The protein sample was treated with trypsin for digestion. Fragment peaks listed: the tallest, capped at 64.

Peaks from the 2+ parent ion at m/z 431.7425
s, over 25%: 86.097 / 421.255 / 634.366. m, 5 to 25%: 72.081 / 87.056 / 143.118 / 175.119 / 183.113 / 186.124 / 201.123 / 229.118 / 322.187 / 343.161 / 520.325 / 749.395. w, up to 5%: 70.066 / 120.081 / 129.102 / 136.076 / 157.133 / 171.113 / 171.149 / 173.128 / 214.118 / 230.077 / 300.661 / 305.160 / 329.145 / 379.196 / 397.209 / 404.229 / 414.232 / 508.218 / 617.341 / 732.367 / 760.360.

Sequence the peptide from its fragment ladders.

With m/z 431.7425 and charge 2+, the precursor has a neutral mass of 861.470 Da.

y ions read from the C-terminal end; the starting point is water plus a proton (19.018):
y1 175.119: +156.101 = R
y2 322.187: +147.068 = F
y3 421.255: +99.068 = V
y4 520.325: +99.070 = V
y5 634.366: +114.041 = N
y6 749.395: +115.029 = D
Final y -> MH+: 113.08 = L/I

The b series is read from the N-terminus and starts from a proton (1.007):
b2 229.118: +228.111 = possibly D + L/I, or E + V, or M + P (order not shown)
b3 343.161: +114.043 = N

Matched peptide: LDNVVFR. Calculated mass: 861.471 Da. These steps cannot tell L from I.

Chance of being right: 99%
Peak assignments: 175.119: y1 +R, 322.187: y2 +F, 421.255: y3 +V, 520.325: y4 +V, 634.366: y5 +N, 749.395: y6 +D, 229.118: b2 +LD, 343.161: b3 +N, 305.160: y2-NH3, 404.229: y3-NH3, 617.341: y5-NH3, 732.367: y6-NH3, 201.123: a2, 186.124: internal NV-CO, 214.118: internal NV, 230.077: internal DN, 329.145: internal DNV, 72.081: immonium V, 86.097: immonium L/I, 87.056: immonium N, 120.081: immonium F